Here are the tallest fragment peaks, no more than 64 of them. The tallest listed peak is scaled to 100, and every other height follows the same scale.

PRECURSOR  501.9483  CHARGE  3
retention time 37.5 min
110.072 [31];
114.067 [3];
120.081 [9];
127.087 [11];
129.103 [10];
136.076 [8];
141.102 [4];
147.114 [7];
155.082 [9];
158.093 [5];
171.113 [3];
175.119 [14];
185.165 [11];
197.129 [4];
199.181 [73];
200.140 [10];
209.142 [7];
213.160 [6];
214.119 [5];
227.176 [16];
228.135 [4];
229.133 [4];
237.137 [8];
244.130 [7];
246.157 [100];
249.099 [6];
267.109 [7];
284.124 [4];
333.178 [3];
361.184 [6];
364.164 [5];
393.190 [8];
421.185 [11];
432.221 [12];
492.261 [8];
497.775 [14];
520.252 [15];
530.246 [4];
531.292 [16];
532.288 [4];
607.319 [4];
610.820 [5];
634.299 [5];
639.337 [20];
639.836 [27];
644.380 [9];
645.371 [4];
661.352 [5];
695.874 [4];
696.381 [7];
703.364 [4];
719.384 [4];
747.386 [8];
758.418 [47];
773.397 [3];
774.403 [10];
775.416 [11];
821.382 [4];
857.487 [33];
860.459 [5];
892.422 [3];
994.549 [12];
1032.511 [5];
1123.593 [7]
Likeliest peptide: LLGPEHVNIVADAR
Assignment confidence: 99%
Elemental formula: C66H110N20O20
Calculated mass: 1502.8205 Da
Error: +1.7 ppm
Explained intensity: 78%
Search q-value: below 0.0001
Observed mass: 1502.823 Da
Assigned peaks: imm H 110.072, int GP-CO 127.087, int GP 155.082, y1-NH3 158.093, int LG 171.113, y1 175.119, int IV-CO 185.165, a2 199.181, int NI-CO 200.140, int HV-CO 209.142, int IV 213.160, int VN 214.119, b2 227.176, int NI 228.135, y2-NH3 229.133, int HV 237.137, y2 246.157, int EH-H2O 249.099, int EH 267.109, int GPE 284.124, y3 361.184, int PEH 364.164, int GPEH 421.185, y4 432.221, y9++ 497.775, y5 531.292, y11++ 610.820, y12++ 639.337, y12++ 13C 639.836, y6 644.380, y13++ 695.874, y13++ 13C 696.381, y7 758.418, y8 857.487, b8 860.459, y9 994.549, y10 1123.593

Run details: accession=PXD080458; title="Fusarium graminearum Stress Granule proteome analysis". The sample derives from Fusarium graminearum. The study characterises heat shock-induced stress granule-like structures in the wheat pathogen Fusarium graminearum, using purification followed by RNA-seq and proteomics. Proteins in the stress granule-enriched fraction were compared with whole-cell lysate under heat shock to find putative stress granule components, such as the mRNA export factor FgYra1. Sample details: extract: stress granule-enriched fraction. The peptides come from proteins digested with trypsin. Instrument of acquisition: Q Exactive.